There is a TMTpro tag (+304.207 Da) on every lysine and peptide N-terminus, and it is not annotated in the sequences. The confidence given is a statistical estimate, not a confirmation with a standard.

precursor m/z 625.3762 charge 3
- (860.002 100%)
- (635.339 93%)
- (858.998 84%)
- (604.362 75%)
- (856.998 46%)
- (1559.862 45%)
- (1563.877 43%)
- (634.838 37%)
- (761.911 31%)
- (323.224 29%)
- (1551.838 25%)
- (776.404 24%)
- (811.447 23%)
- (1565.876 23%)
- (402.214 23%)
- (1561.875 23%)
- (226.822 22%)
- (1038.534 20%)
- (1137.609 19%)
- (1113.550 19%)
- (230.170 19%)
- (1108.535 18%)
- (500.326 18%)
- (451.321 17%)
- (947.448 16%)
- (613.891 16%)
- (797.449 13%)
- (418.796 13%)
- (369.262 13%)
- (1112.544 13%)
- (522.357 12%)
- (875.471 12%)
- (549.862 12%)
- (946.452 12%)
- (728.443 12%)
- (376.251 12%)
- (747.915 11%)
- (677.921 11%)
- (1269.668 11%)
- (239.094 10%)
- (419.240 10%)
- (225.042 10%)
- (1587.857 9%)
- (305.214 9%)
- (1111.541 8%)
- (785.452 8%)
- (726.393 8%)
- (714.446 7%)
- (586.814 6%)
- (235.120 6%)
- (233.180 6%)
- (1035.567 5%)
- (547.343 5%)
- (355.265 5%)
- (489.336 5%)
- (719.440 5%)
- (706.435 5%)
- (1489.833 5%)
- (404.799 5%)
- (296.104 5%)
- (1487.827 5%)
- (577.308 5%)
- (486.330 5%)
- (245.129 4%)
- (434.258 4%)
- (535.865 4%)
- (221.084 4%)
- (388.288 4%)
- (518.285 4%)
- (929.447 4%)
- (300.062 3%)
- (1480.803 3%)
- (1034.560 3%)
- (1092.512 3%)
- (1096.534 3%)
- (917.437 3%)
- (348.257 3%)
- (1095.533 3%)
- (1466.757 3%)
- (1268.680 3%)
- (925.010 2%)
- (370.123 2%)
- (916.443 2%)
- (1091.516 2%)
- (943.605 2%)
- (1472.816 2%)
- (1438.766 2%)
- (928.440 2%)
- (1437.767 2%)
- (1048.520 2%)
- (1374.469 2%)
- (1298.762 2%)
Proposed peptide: KVYVQAGTPFR
Confidence: 99%
Share of listed intensity explained: 17%; Order not fixed by the main ion series: P9-R11
Explained peaks:
mz,ion
305.214,intact tag
369.262,b1(2+)
402.214,y3-NH3
418.796,b2(2+)
419.240,y3
500.326,b3(2+)
549.862,b4(2+)
577.308,y5
613.891,b5(2+)
677.921,b7(2+)
719.440,b8-H2O(2+)
728.443,b8(2+)
776.404,y7
875.471,y8
1038.534,y9
1137.609,y10

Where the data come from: Protease for the digest: trypsin. The peptides were measured on Orbitrap Fusion Lumos.